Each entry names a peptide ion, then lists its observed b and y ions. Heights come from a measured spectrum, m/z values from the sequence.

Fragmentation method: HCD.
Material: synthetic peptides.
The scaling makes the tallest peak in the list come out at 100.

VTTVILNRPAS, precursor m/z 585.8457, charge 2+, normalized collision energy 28
x=201.123 y=38 "b2"
x=274.140 y=17 "y3"
x=302.171 y=14 "b3"
x=385.730 y=10 "y7++"
x=401.239 y=21 "b4"
x=430.241 y=10 "y4"
x=435.264 y=3 "y8++"
x=449.279 y=2 "b8++"
x=485.788 y=6 "y9++"
x=514.324 y=11 "b5"
x=536.311 y=2 "y10++"
x=544.284 y=49 "y5"
x=627.408 y=2 "b6"
x=657.368 y=86 "y6"
x=770.452 y=100 "y7"
x=869.520 y=24 "y8"
x=897.552 y=9 "b8"
x=970.568 y=35 "y9"
x=1071.616 y=5 "y10"

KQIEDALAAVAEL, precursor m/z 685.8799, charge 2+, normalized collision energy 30
x=132.102 y=7 "y1"
x=261.145 y=10 "y2"
x=332.182 y=13 "y3"
x=370.245 y=2 "b3"
x=399.721 y=8 "b7++"
x=431.250 y=2 "y4"
x=435.240 y=45 "b8++"
x=470.759 y=55 "b9++"
x=499.287 y=3 "b4"
x=502.287 y=2 "y5"
x=520.293 y=20 "b10++"
x=555.811 y=3 "b11++"
x=614.314 y=3 "b5"
x=685.352 y=13 "b6"
x=798.436 y=21 "b7"
x=869.473 y=42 "b8"
x=940.510 y=100 "b9"
x=1039.578 y=32 "b10"
x=1110.615 y=17 "b11"
x=1239.658 y=4 "b12"

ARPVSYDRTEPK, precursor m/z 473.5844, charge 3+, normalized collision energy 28
x=228.146 y=3 "b2"
x=244.166 y=30 "y2"
x=315.682 y=3 "y5++"
x=424.267 y=1 "b4"
x=474.256 y=50 "y4"
x=511.299 y=2 "b5"
x=523.773 y=3 "b9++"
x=588.294 y=100 "b10++"
x=596.304 y=6 "y10++"
x=636.820 y=6 "b11++"
x=789.389 y=2 "b7"

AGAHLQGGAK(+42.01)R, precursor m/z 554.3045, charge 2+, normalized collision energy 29
x=175.119 y=15 "y1"
x=337.162 y=64 "b4"
x=345.224 y=4 "y2"
x=450.246 y=60 "b5"
x=454.757 y=92 "y8++"
x=473.283 y=11 "y4"
x=490.275 y=18 "y9++"
x=518.786 y=17 "y10++"
x=530.305 y=76 "y5"
x=578.305 y=24 "b6"
x=635.326 y=3 "b7"
x=658.363 y=100 "y6"
x=771.447 y=86 "y7"
x=908.506 y=10 "y8"
x=933.490 y=5 "b10"

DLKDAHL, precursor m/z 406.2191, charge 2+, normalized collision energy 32
x=132.102 y=11 "y1"
x=229.118 y=9 "b2"
x=269.161 y=61 "y2"
x=292.164 y=20 "y5++"
x=340.198 y=31 "y3"
x=340.672 y=11 "b6++"
x=348.706 y=30 "y6++"
x=357.213 y=5 "b3"
x=455.225 y=64 "y4"
x=472.240 y=12 "b4"
x=543.277 y=14 "b5"
x=583.320 y=100 "y5"
x=680.336 y=9 "b6"
x=696.404 y=3 "y6"

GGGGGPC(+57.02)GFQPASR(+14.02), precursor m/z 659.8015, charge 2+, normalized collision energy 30
x=115.050 y=1 "b2"
x=172.072 y=2 "b3"
x=189.135 y=6 "y1"
x=229.093 y=3 "b4"
x=276.167 y=5 "y2"
x=286.115 y=11 "b5"
x=347.204 y=4 "y3"
x=383.167 y=4 "b6"
x=444.257 y=100 "y4"
x=468.721 y=5 "y8++"
x=517.248 y=83 "y9++"
x=543.198 y=5 "b7"
x=545.759 y=22 "y10++"
x=572.315 y=38 "y5"
x=574.269 y=5 "y11++"
x=600.219 y=4 "b8"
x=602.780 y=5 "y12++"
x=631.291 y=2 "y13++"
x=719.383 y=23 "y6"
x=747.288 y=4 "b9"
x=776.405 y=67 "y7"
x=875.346 y=6 "b10"
x=936.436 y=26 "y8"
x=1033.488 y=31 "y9"